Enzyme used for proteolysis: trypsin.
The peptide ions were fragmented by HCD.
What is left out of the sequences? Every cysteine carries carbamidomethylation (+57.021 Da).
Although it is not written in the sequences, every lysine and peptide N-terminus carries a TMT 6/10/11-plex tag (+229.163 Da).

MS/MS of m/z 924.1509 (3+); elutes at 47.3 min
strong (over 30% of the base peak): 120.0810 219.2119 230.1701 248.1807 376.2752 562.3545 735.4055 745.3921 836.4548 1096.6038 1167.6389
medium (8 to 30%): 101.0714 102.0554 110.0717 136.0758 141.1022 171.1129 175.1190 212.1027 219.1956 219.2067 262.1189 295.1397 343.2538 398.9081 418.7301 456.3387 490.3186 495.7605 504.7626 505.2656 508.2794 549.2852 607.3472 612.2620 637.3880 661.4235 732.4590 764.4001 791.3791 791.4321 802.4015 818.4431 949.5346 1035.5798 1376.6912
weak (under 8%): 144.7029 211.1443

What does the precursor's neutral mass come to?
With 1.00728 as the proton mass, (m/z − 1.00728) × 3 = 2769.431 Da.

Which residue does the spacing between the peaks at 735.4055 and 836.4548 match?
Here the gap is 101.0493, a match for threonine (T) with its residue mass of 101.0477.

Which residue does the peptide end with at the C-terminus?
Lysine, written K.

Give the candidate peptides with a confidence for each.
FMVQTIFAPPNTSDMEAVWK (confidence 0.99)

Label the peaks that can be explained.
| m/z | ion |
|---|---|
| 101.0714 | immonium Q |
| 102.0554 | immonium E |
| 120.0810 | immonium F |
| 171.1129 | int AV |
| 212.1027 | int PN |
| 230.1701 | tag ion |
| 376.2752 | y1 |
| 508.2794 | b2 |
| 562.3545 | y2 |
| 607.3472 | b3 |
| 612.2620 | int PPNTSD |
| 661.4235 | y3 |
| 732.4590 | y4 |
| 735.4055 | b4 |
| 802.4015 | y12(2+) |
| 818.4431 | b5-18 |
| 836.4548 | b5 |
| 949.5346 | b6 |
| 1096.6038 | b7 |
| 1167.6389 | b8 |
Looks chimeric with: VEGTEPTTAFNLFVGNLNFNK (3+, m/z 924.17): y2 490.3186, y3 637.3880, b5 745.3921, y7 1035.5798, b11 1376.6912